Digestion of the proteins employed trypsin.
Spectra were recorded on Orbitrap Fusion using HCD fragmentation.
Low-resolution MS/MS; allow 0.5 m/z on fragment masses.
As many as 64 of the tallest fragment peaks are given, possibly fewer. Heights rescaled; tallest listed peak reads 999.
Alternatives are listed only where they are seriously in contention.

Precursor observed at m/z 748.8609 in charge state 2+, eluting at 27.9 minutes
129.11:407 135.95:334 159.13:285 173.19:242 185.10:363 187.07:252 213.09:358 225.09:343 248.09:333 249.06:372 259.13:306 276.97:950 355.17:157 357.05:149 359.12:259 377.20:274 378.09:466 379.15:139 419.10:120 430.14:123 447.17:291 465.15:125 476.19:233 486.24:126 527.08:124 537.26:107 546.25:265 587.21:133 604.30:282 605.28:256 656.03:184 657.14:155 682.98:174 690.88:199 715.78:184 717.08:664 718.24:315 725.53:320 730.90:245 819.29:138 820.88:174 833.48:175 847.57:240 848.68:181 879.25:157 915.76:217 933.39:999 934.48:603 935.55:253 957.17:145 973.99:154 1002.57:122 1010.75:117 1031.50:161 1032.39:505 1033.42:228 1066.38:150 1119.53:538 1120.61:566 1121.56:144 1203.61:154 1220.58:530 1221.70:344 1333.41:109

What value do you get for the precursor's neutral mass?
Applying (m/z − 1.00728) × 2 yields 1495.707 Da.

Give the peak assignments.
y2 248.09; y3 377.20; y4 476.19; y5 604.30; y8 933.39; y9 1032.39; y10 1119.53; y11 1220.58; b2 276.97; b3 378.09; b4 465.15; b10 1120.61; y1-H2O 129.11; y5-NH3 587.21; b4-H2O 447.17; b5-H2O 546.25; a2 249.06; y3-H2O or y6^2+ 359.12; b3 isotope 379.15; y8 isotope 934.48; y9 isotope 1033.42; b10 isotope 1121.56; y11 isotope 1221.70

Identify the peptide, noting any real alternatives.
M(ox)ETSVSEIQVETK (confidence 99%)

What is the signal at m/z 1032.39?
The signal at m/z 1032.39 is annotated y9: the last 9 residues (VSEIQVETK), charge 1+.

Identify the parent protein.
A-kinase anchor protein 5 (Akap5, D3YVF0), residues 1 to 13.